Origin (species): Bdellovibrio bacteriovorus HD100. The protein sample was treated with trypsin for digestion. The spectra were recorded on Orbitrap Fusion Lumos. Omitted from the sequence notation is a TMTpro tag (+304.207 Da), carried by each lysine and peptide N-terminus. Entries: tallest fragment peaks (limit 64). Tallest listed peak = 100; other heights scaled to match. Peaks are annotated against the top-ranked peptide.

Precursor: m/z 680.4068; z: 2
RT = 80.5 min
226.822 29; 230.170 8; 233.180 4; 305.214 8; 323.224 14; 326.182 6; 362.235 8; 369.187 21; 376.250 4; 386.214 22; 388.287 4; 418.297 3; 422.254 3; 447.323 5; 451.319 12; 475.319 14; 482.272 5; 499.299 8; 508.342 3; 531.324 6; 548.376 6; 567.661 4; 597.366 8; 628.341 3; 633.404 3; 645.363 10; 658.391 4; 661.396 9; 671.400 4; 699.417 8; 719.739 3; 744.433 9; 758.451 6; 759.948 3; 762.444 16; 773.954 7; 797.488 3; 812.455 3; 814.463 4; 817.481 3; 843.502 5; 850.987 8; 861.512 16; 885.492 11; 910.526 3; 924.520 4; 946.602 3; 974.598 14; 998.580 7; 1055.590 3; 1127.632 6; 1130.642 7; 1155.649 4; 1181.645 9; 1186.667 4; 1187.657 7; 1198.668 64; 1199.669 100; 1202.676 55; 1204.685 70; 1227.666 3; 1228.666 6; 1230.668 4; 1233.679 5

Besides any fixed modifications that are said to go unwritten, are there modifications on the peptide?
No modification to report.

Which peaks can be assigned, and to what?
305.214  tag ion
362.235  b(1)+
369.187  y(4)-NH3+
386.214  y(4)+
447.323  a(2)+
475.319  b(2)+
482.272  y(5)-NH3+
499.299  y(5)+
633.404  a(3)+
661.396  b(3)+
671.400  prec-H2O++
699.417  y(7)+
744.433  b(4)-H2O+
762.444  b(4)+
843.502  b(5)-H2O+
861.512  b(5)+
885.492  y(8)+
946.602  a(6)+
974.598  b(6)+
998.580  y(9)+

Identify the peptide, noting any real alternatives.
GLWTVLPGGR
ID confidence: 99%

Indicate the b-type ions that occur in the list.
b1, b2, b3, b4, b5 and b6.

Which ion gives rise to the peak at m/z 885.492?
The identity of the m/z 885.492 peak is y(8)+: the last 8 residues (WTVLPGGR), charge 1+.

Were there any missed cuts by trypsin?
The peptide contains none.